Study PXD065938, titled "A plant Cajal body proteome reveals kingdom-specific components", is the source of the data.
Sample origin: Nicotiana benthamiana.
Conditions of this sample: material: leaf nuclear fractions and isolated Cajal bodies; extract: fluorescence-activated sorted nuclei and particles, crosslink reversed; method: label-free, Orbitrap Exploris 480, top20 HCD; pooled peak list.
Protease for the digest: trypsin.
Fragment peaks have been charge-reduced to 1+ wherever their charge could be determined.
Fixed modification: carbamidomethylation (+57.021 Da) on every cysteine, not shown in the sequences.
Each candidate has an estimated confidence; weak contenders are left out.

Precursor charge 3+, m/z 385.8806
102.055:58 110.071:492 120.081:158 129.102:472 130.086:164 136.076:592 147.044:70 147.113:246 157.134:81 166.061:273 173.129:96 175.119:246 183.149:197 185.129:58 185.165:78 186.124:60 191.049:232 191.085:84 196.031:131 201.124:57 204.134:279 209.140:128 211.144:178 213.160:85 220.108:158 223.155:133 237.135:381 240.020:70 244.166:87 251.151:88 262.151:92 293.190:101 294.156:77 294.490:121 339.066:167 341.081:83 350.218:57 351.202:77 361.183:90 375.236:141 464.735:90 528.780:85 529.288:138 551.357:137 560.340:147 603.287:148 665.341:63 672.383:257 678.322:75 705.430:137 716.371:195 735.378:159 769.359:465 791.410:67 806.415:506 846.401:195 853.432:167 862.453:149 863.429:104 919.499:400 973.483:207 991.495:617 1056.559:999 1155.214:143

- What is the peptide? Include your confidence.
  VHIAYRPDGK (almost certain)

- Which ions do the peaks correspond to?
  1056.559 (y9); 136.076 (imm. Y); 806.415 (y7); 110.071 (imm. H); 129.102 (y1-H2O); 919.499 (y8); 237.135 (b2); 204.134 (y2); 147.113 (y1); 130.086 (y1-NH3); 735.378 (y6); 223.155 (int(HI-CO)); 209.140 (a2); 251.151 (int(HI)); 528.780 (y9²⁺); 157.134 (int(IA-CO)); 186.124 (y2-H2O); 185.129 (int(IA)); 350.218 (b3)

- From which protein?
  Heterogeneous nuclear ribonucleoprotein H2 isoform X1 (LOC104223479, A0A1U7WF09, Nicotiana sylvestris), residues 206 to 215; the same sequence is also encoded elsewhere (other genes: 2).

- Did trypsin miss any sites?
  Zero missed sites.

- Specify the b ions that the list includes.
  b2 and b3.